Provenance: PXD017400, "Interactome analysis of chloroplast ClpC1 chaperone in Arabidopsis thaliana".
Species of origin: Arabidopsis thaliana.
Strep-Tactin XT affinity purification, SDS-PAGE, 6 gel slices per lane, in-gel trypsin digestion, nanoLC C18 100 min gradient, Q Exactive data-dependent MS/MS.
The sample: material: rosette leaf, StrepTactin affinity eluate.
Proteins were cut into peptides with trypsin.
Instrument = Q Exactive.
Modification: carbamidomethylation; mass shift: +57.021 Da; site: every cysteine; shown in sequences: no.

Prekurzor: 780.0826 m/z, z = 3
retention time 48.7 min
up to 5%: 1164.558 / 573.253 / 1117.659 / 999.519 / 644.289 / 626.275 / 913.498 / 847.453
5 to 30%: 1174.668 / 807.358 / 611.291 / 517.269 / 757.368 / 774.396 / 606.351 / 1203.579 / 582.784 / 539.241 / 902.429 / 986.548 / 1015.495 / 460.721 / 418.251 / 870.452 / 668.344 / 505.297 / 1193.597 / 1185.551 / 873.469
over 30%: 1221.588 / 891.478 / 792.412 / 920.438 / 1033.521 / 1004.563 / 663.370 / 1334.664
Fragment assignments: 505.30 y5, 606.35 y6 +T, 663.37 y7 +G, 792.41 y8 +E, 891.48 y9 +V, 1004.56 y10 +L, 1117.66 y11 +I, 1174.67 y12 +G, 807.36 b8, 920.44 b9 +I, 1033.52 b10 +L, 1164.56 b11 +M, 1221.59 b12 +G, 1334.66 b13 +I, 873.47 y9-H2O, 986.55 y10-H2O, 902.43 b9-H2O, 1015.50 b10-H2O, 1203.58 b12-H2O, 1193.60 a12, 774.40 p-NH3+++, 573.25 int(PSTGTE)
Rank 1: YPSTGTEAILMGILVEGTSTVAK
Estimated probability: 0.95
Elemental formula: C103H172N24O35S; Share of listed intensity explained: 85%; Cleavages seen: 11 of 22; Precursor neutral mass: 2337.226 Da; Order not fixed by the main ion series: Y1-A8, S19-K23